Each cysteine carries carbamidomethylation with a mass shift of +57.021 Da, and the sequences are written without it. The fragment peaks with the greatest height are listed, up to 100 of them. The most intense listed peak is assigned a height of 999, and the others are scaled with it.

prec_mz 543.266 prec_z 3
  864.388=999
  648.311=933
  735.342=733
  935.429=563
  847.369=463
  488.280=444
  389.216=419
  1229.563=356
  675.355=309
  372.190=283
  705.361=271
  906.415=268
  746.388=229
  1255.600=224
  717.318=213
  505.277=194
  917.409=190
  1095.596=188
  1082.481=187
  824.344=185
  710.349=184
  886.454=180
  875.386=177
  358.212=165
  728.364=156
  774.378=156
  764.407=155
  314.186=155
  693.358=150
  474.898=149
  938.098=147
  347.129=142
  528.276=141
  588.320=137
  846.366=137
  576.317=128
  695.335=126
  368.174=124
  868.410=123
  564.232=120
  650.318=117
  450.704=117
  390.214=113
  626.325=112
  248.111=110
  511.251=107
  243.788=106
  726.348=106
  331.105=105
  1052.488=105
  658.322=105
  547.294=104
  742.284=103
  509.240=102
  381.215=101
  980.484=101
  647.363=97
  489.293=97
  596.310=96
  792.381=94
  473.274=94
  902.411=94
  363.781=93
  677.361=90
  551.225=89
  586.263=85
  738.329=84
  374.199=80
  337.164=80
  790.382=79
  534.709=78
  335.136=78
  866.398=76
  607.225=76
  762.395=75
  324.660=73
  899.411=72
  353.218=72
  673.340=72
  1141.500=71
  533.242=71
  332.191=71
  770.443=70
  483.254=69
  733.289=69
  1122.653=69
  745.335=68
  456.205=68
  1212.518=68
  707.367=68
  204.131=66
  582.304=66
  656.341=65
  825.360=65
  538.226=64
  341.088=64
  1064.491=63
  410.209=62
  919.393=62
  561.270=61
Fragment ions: 204.131 (y2), 332.191 (y3), 389.216 (y4), 488.280 (y5), 648.311 (y6), 324.660 (y6²⁺), 735.342 (y7), 368.174 (y7²⁺), 864.388 (y8), 935.429 (y9), 1082.481 (y10), 1229.563 (y11), 693.358 (b6), 764.407 (b7), 980.484 (b9), 372.190 (y4-NH3), 846.366 (y8-H2O), 847.369 (y8-NH3), 917.409 (y9-H2O), 1064.491 (y10-H2O), 533.242 (y10-NH3²⁺), 1212.518 (y11-NH3), 381.215 (b4-H2O), 528.276 (b5-H2O), 675.355 (b6-H2O), 746.388 (b7-H2O), 358.212 (internal-PLF), 505.277 (internal-PLFF), 576.317 (internal-PLFFA), 705.361 (internal-PLFFAE)
Ranking:
- TSPLFFAESCVGQGK, 0.99
PTMs: only the fixed ones
Calculated monoisotopic mass: 1626.7712 Da
Bonds covered: 10 of 14
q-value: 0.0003
Observed mass: 1626.776 Da
Order taken from the database: T1-L4, G14-K15

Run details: The proteins underwent trypsin digestion. The mass spectrometer was timsTOF Pro.